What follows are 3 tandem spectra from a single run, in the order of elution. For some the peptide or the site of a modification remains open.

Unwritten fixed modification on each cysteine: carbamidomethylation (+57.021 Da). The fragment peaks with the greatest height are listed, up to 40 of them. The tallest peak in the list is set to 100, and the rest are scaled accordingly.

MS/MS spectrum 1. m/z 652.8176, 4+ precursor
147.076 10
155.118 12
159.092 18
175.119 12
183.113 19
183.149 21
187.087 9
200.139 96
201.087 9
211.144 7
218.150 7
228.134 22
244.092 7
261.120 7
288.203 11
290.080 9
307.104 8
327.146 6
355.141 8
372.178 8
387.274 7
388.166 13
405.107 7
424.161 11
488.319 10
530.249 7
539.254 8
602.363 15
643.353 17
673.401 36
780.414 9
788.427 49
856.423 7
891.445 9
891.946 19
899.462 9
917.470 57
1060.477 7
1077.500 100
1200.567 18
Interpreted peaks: none
Leading candidate: not identified

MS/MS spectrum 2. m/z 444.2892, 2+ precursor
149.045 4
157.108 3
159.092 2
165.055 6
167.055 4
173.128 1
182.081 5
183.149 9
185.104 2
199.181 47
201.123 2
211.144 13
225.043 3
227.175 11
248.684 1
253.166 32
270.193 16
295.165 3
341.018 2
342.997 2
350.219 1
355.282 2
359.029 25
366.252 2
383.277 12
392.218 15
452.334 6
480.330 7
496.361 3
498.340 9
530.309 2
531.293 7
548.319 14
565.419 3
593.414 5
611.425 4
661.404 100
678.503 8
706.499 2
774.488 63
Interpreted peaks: none
Leading candidate: unknown

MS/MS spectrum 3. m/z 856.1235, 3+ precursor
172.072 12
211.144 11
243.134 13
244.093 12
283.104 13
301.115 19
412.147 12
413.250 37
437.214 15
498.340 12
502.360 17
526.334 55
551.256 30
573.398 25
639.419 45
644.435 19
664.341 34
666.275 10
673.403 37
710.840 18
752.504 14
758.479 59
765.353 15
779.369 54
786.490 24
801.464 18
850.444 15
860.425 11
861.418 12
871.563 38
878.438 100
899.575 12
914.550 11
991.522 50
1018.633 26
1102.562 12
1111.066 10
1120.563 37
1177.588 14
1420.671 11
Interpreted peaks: none
Leading candidate: unassigned

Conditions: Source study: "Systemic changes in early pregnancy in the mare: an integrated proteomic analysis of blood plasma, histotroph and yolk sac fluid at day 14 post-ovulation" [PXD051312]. Biological source: Equus caballus. The study examines systemic proteome changes in early equine pregnancy by comparing blood plasma from pregnant and non-pregnant Thoroughbred mares at day 14 after ovulation. Plasma results were aligned with proteomes of uterine fluid (histotroph) and conceptus yolk sac fluid from 14-day pregnant mares. Proteolytic enzyme: trypsin. These are HCD spectra.